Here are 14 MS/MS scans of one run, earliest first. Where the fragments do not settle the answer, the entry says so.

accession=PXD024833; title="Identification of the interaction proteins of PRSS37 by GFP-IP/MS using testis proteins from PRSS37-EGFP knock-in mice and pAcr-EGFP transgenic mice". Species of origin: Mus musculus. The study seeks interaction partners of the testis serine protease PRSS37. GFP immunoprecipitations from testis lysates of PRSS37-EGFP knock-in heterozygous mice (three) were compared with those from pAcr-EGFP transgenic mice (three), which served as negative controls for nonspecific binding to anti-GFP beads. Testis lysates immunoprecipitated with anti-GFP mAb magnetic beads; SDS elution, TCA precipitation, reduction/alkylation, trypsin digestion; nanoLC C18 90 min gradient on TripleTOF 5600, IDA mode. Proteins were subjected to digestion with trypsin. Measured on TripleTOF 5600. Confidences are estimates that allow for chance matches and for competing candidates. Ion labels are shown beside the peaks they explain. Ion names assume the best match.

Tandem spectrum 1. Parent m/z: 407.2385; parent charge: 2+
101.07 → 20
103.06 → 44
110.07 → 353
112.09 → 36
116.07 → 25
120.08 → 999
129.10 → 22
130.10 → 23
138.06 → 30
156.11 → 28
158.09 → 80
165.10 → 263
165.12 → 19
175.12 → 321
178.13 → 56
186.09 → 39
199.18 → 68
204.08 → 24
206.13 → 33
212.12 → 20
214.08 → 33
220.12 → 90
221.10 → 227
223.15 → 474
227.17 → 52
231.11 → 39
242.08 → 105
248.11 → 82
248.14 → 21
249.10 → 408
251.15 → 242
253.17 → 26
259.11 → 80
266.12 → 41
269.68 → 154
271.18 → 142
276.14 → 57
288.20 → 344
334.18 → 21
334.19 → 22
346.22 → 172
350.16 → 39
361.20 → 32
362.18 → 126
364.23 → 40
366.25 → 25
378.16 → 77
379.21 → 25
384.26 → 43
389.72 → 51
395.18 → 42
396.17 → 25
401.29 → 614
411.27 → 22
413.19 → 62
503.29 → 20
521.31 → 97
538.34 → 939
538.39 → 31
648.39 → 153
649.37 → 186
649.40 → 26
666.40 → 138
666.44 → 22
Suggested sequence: unassigned

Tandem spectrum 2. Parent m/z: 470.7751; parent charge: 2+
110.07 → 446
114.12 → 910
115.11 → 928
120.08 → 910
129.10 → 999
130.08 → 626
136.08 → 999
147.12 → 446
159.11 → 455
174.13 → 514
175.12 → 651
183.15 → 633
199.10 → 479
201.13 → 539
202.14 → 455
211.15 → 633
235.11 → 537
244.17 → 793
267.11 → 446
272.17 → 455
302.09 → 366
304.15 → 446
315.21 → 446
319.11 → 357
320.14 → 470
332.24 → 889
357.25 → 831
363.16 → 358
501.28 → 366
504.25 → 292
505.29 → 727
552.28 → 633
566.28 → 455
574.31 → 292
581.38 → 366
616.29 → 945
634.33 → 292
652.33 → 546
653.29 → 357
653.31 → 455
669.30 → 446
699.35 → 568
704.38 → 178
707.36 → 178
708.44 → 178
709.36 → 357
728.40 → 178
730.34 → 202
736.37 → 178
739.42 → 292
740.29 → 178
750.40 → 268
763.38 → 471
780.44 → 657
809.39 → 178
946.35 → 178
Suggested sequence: no confident match

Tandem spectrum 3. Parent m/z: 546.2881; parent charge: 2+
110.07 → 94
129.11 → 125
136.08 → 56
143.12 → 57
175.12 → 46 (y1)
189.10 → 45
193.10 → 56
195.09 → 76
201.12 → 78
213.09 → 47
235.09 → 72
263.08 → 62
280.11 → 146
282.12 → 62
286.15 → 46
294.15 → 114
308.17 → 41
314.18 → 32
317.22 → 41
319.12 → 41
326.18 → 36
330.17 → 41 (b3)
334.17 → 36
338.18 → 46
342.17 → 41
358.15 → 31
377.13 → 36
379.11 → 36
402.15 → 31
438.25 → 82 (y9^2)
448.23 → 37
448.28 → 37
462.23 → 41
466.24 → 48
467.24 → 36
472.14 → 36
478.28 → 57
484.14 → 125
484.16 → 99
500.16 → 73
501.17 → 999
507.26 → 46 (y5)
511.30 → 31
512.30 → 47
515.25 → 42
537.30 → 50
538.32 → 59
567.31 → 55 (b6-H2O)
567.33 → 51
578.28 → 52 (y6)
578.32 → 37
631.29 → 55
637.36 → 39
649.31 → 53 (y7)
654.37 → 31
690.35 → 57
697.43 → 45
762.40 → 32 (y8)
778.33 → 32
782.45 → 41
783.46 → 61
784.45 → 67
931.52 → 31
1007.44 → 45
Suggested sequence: ESLLAASASSR
P(correct): 90%

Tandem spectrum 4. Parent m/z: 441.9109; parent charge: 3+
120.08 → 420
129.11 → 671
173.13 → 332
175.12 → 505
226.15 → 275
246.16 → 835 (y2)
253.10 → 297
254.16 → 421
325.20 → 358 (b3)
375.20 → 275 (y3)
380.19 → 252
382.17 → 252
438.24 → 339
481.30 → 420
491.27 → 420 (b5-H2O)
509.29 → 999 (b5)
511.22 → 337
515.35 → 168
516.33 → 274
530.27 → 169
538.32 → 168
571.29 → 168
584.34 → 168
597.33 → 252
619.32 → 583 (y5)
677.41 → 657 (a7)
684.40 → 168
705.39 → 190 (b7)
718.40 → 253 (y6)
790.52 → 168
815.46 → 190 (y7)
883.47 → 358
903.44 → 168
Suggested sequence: APRPSPVLMEAR
P(correct): 99%

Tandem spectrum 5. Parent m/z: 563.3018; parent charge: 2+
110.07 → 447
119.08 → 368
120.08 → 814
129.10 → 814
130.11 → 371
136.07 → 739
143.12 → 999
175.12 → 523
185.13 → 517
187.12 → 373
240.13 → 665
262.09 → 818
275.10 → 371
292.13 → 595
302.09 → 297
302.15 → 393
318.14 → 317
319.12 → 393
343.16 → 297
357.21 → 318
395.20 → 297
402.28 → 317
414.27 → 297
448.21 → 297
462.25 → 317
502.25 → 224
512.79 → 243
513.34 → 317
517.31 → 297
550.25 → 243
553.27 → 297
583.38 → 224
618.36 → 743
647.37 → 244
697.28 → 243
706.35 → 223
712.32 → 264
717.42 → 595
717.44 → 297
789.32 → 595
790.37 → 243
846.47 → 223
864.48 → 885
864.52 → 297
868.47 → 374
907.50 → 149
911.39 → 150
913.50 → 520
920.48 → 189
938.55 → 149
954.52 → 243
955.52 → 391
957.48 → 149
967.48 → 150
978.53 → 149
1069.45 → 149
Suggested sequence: no reliable match

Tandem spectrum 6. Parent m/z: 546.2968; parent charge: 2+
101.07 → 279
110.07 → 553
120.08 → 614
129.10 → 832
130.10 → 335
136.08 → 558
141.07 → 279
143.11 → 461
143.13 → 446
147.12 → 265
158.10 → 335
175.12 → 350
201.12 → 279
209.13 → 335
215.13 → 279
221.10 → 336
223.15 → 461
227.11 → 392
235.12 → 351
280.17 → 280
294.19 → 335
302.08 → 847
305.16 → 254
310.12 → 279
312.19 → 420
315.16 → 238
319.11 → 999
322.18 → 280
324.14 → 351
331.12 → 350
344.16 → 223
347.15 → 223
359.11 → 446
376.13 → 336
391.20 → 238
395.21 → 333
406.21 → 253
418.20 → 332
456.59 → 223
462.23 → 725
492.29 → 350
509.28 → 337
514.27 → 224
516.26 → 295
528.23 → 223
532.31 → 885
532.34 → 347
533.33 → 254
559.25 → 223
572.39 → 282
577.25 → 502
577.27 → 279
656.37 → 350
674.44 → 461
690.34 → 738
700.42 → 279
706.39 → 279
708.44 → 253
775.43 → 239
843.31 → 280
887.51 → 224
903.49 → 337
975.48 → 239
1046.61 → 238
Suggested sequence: no confident match

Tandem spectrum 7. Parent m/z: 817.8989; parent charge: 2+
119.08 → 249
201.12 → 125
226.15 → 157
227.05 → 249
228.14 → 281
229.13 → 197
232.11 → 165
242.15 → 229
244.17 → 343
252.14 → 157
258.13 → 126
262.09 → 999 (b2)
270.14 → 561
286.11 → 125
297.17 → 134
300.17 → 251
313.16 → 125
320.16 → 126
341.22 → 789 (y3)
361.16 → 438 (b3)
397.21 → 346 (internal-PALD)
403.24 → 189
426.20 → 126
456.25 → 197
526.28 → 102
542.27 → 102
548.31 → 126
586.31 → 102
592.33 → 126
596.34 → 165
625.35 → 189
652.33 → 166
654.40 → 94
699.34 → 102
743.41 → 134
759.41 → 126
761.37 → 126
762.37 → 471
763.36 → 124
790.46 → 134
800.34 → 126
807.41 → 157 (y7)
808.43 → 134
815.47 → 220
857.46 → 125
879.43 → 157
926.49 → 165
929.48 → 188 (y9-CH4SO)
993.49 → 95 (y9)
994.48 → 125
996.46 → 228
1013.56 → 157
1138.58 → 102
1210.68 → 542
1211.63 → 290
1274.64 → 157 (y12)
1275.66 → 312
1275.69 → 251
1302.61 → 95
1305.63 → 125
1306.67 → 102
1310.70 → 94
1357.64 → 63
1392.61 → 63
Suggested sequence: TC(cam)VPALDAGVYM(ox)PPK
P(correct): 90%

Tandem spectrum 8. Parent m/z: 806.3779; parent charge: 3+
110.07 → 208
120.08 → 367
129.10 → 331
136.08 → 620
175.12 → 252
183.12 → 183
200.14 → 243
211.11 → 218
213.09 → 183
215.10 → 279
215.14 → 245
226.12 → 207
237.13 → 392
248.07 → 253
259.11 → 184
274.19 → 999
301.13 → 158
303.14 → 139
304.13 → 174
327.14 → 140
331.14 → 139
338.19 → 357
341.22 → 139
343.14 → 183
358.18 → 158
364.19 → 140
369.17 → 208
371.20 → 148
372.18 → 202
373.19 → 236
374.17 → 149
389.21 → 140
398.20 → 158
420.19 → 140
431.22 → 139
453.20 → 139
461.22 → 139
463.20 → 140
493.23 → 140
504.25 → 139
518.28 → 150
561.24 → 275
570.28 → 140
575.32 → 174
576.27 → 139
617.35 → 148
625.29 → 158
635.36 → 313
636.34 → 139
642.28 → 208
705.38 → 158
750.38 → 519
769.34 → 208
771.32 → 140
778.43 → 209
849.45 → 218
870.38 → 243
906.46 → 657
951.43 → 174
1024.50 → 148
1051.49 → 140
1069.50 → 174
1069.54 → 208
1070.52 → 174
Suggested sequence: no reliable match

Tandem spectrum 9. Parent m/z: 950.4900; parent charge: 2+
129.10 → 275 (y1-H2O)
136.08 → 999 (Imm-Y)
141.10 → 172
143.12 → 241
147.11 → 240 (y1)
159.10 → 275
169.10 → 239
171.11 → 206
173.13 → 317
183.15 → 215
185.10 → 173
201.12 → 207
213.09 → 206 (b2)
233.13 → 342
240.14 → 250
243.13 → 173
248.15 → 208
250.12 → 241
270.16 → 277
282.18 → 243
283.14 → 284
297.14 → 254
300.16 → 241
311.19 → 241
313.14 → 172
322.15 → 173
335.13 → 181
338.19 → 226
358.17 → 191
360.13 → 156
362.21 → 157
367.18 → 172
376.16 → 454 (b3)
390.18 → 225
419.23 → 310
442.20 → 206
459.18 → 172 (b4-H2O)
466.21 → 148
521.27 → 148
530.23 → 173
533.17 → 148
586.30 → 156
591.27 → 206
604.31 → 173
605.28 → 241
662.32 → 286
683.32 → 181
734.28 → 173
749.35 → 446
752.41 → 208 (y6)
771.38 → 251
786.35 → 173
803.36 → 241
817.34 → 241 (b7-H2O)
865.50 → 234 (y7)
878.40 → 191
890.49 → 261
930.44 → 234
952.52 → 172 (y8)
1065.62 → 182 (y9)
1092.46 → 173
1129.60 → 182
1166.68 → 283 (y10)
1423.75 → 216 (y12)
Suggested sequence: DPYTEQTISLFQAMKK
P(correct): 90%

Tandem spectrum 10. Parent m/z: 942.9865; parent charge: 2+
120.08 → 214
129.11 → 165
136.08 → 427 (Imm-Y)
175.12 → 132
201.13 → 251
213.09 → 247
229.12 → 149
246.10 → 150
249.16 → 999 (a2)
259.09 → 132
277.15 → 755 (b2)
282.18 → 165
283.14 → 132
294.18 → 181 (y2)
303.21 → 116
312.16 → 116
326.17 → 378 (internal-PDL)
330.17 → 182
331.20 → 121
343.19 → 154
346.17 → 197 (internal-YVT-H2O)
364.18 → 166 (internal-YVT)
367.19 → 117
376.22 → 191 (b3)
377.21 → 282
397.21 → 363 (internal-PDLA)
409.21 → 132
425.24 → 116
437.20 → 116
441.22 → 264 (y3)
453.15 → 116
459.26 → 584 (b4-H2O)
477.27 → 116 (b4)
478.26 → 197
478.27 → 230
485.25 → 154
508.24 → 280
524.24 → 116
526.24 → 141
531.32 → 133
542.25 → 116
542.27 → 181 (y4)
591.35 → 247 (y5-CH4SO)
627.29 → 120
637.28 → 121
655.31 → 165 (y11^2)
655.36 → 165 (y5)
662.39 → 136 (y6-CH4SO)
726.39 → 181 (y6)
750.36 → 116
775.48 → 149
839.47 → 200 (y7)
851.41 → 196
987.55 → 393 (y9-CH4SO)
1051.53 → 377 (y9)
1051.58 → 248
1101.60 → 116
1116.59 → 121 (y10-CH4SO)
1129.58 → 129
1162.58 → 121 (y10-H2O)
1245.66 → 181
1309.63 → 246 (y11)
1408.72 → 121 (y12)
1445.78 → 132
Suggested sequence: LYVTVEEPDLAITM(ox)FK
P(correct): 99%

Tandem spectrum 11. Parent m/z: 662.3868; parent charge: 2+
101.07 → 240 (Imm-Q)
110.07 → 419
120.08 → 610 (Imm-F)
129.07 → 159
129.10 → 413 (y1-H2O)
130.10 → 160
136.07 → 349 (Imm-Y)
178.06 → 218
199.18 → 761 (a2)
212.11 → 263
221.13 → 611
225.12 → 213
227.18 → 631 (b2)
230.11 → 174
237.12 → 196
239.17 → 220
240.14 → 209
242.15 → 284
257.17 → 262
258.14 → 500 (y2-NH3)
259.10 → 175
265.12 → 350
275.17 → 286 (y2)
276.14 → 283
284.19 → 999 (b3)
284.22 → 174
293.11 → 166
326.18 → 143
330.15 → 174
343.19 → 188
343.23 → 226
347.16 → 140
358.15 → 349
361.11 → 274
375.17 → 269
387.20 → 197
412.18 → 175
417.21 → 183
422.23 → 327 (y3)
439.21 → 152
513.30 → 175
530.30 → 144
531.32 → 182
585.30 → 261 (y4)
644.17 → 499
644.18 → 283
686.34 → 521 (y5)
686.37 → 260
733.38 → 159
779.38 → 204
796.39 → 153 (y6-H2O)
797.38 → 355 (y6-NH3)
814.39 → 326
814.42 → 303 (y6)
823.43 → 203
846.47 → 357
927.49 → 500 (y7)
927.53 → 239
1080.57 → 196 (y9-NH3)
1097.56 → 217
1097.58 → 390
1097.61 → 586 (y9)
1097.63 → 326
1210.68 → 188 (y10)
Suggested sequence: ILGLLQTYFQK
P(correct): 99%

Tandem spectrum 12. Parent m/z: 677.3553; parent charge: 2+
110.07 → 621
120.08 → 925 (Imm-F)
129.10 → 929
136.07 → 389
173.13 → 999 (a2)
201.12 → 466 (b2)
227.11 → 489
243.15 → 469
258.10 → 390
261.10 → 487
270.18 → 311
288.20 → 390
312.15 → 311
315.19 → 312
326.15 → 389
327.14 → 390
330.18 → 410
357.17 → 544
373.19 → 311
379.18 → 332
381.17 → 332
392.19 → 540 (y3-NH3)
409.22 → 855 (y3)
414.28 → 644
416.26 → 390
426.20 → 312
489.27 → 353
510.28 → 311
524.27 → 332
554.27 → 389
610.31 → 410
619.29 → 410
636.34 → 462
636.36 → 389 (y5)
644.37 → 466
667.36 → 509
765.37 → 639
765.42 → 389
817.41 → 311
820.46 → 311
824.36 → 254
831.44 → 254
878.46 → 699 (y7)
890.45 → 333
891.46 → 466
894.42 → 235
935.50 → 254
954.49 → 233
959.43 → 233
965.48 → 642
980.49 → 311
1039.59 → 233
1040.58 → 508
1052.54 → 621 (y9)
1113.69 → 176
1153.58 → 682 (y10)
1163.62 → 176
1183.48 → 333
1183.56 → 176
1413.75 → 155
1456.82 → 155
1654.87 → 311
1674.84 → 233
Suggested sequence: SLTSSLENIFSR
P(correct): 70%

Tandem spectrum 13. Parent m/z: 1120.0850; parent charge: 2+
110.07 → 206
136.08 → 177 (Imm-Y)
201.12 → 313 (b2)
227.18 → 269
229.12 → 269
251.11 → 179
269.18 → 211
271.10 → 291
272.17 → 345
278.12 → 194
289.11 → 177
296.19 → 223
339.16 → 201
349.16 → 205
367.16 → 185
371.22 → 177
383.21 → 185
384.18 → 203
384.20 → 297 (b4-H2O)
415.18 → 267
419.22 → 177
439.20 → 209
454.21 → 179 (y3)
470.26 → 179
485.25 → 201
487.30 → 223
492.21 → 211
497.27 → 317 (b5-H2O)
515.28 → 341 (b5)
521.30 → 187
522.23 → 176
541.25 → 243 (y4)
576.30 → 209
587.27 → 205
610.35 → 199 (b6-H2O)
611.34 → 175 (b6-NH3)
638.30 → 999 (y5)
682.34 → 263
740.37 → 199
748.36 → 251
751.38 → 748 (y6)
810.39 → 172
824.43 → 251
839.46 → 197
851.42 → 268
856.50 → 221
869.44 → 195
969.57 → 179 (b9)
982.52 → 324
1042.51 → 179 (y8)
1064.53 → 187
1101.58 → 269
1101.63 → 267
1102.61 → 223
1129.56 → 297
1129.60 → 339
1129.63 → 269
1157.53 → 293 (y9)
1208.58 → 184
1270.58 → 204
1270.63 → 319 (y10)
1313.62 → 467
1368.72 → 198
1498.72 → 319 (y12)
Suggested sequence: ISNSILLEVIDYQLPSC(cam)FK
P(correct): 99%

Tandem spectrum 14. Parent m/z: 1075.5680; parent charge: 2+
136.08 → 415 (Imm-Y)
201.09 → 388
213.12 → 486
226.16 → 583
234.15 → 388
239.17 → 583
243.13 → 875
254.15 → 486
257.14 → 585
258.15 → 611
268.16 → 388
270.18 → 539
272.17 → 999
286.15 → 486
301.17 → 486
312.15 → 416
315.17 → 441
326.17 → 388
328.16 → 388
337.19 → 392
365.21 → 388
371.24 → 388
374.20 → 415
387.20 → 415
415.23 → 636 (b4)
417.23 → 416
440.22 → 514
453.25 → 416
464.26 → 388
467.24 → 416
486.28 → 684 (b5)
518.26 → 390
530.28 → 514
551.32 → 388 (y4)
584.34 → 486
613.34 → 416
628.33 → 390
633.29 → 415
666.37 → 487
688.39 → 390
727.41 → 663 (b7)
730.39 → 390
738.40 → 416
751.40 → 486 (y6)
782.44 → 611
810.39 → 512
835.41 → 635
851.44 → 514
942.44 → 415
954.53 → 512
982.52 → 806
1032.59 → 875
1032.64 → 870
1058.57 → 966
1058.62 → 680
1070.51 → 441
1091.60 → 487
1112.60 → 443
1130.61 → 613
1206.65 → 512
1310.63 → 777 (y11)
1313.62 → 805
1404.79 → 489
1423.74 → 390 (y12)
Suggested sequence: VAMLAIQLGMLEEAEQLYK
P(correct): 90%